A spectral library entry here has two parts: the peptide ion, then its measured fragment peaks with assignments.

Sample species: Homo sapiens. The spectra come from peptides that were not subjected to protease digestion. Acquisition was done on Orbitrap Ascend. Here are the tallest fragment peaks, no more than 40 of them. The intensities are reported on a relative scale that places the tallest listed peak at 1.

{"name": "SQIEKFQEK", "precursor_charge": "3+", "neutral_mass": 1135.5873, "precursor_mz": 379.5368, "mass_to_charge": [110.072,120.081,129.102,130.086,136.076,147.113,164.035,166.087,173.128,175.120,181.061,187.144,197.128,215.139,216.098,243.134,258.146,269.677,283.175,335.704,340.192,387.188,461.258,472.282,479.261,520.285,551.282,553.323,624.359,679.379,740.409,752.450,759.385,790.411,808.423,896.496,1009.580,1020.493,1032.541,1072.541], "h": [0.10,0.29,0.77,0.19,0.09,0.15,0.09,0.07,0.25,0.07,0.14,0.11,0.16,0.16,0.11,0.11,0.12,0.06,1.00,0.09,0.06,0.10,0.07,0.06,0.21,0.08,0.30,0.07,0.17,0.32,0.08,0.06,0.10,0.26,0.26,0.15,0.35,0.06,0.45,0.21], "assignment": ["","F immonium","y1-H2O","y1-NH3","","y1","","","","","","","","","b2","","y2-H2O","","","","y5++","y3-NH3","y7++","","","","y4","","","y5","","","","y6-H2O","y6","","","","y8-NH3",""]}
Estimated confidence: 0.99

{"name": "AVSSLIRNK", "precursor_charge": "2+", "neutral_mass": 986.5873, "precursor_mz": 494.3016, "mass_to_charge": [129.102,130.086,136.076,143.118,147.113,156.077,171.113,173.129,234.145,258.146,261.156,265.119,270.146,293.114,327.167,417.257,425.214,480.267,526.263,530.342,628.378,640.376,643.426,689.395,712.389,716.398,727.446,730.458,786.511,799.476,800.465,817.490,818.371,841.489,859.501,916.562,969.587,987.598], "h": [0.02,0.01,0.03,0.24,0.01,0.01,0.05,0.02,0.01,0.02,0.01,0.01,0.02,0.01,0.02,0.03,0.03,0.02,0.02,0.09,0.02,0.02,0.07,0.05,0.02,0.02,0.02,0.15,0.01,0.07,0.06,1.00,0.05,0.02,0.02,0.07,0.05,0.74], "assignment": ["y1-H2O","y1-NH3","","a2","y1","","b2","","","b3","y2","","","","b4-H2O","y3","","","","y4","","","y5","","","","b7","y6","","y7-H2O","y7-NH3","y7","","b8","","y8","","precursor"]}
Estimated confidence: 0.99

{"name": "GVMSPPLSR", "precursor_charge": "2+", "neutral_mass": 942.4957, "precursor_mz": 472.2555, "mass_to_charge": [111.044,125.060,129.102,133.086,151.097,155.070,157.097,173.081,175.097,177.112,191.085,195.123,199.097,217.107,219.080,243.124,261.133,287.149,305.160,319.672,349.186,357.668,367.197,393.209,411.223,437.235,455.249,569.341,643.300,656.373,686.340,714.335,716.429,769.404,776.410,785.409,787.414,813.404,925.492,943.477], "h": [0.03,0.03,0.11,0.12,0.03,0.08,0.03,0.04,0.03,0.03,0.02,0.06,0.03,0.02,0.04,0.05,0.06,0.05,0.11,0.06,0.04,0.02,0.06,0.06,0.10,0.04,1.00,0.61,0.02,0.31,0.02,0.15,0.02,0.06,0.03,0.03,0.26,0.07,0.04,0.02], "assignment": ["","","a2","","","","b2","","","","","","","","","","","","","","","","","","","","","y5","","y6","","","","","","","y7","","",""]}
Estimated confidence: 0.99

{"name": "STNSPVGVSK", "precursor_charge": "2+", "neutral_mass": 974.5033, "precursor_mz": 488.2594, "mass_to_charge": [116.071,129.102,130.086,143.082,147.113,161.092,171.077,174.088,189.087,202.082,216.098,234.145,285.120,303.131,325.224,353.219,372.152,390.163,390.235,440.251,470.742,473.273,502.245,536.284,537.268,554.295,586.357,655.381,673.389,727.355,769.421,770.407,787.432,791.402,853.441,870.470,871.454,888.478,957.497,974.508], "h": [0.14,0.07,0.04,0.22,0.04,0.16,0.06,0.04,0.16,0.05,0.03,0.22,0.03,0.03,0.04,0.05,0.04,0.06,0.19,0.04,0.04,0.09,0.16,0.03,0.03,0.03,0.76,0.09,0.46,0.04,0.22,0.24,1.00,0.03,0.05,0.06,0.03,0.04,0.23,0.32], "assignment": ["","y1-H2O","y1-NH3","","y1","a2","b2-H2O","internal-NS-CO","b2","internal-NS","internal-TN","y2","b3-H2O","b3","","internal-PVGV","b4-H2O","b4","y4","internal-PVGVS","","","","","","","y6","y7-H2O","y7","","y8-H2O","y8-NH3","y8","","","y9-H2O","y9-NH3","y9","",""]}
Estimated confidence: 0.99